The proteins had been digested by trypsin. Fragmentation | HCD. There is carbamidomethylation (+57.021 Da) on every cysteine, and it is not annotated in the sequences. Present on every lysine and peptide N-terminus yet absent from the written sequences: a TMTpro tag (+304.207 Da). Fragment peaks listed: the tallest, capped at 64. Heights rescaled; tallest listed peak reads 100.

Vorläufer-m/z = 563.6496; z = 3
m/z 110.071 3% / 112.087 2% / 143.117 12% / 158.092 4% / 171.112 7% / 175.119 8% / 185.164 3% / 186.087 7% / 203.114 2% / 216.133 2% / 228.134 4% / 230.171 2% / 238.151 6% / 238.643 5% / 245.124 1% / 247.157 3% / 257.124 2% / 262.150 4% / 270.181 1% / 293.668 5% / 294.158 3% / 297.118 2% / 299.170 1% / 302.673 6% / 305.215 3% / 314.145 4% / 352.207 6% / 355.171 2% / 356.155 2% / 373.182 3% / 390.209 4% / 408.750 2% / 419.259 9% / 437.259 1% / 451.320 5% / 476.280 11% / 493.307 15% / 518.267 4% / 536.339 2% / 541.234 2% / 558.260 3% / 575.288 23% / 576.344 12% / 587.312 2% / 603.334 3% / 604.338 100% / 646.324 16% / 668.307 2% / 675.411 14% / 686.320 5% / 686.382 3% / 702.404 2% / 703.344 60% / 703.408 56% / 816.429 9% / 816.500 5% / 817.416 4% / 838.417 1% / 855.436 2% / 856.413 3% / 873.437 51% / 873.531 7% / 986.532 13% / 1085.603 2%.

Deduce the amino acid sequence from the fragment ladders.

From precursor m/z 563.6496 and charge 3+, the neutral mass comes to 1687.927 Da.

y series | from C-terminus | start H2O + H+ (19.018):
y1 175.119: +156.101 = R
y2 262.150: +87.031 = S
y3 390.209: +128.059 = Q
y4 518.267: +128.058 = Q
y5 575.288: +57.021 = G
y6 646.324: +71.036 = A
y7 703.344: +57.020 = G
y8 816.429: +113.085 = L/I
y10 986.532: +170.103 = a gap (could be A + V, or G + L/I, in either order)
y11 1085.603: +99.071 = V
Gap from the last y ion to MH+: 603.33 = an open gap

b series read N-terminus first; origin at a proton (1.007):
b1 419.259: +418.252 = N with the terminal +304.21
b2 476.280: +57.021 = G
b3 604.338: +128.058 = Q
b4 703.408: +99.070 = V

Reading, N- to C-terminus: NGQV{170.103}LGAGQQSR (unresolved stretches are given as masses). L is written for L/I.

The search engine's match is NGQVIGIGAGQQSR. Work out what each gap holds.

170.103 = IG (calculated 170.106)
Calculated mass 1687.929 Da; observed 1687.927 Da.

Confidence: high, 99%
Explained peaks: 175.119: y1, 262.150: y2, 390.209: y3, 518.267: y4, 575.288: y5, 646.324: y6, 703.344: y7, 816.429: y8, 986.532: y10, 1085.603: y11, 419.259: b1, 476.280: b2, 604.338: b3, 703.408: b4, 158.092: y1-NH3, 245.124: y2-NH3, 373.182: y3-NH3, 558.260: y5-NH3, 686.320: y7-NH3, 855.436: y9-H2O, 856.413: y9-NH3, 587.312: b3-NH3, 686.382: b4-NH3, 576.344: a3, 675.411: a4, 143.117: internal IG-CO, 171.112: internal IG, 186.087: internal GQ, 228.134: internal QV, 257.124: internal QQ, 270.181: internal VIG, 299.170: internal GIGA, 314.145: internal GQQ, 112.087: immonium R-NH3, 305.215: whole tag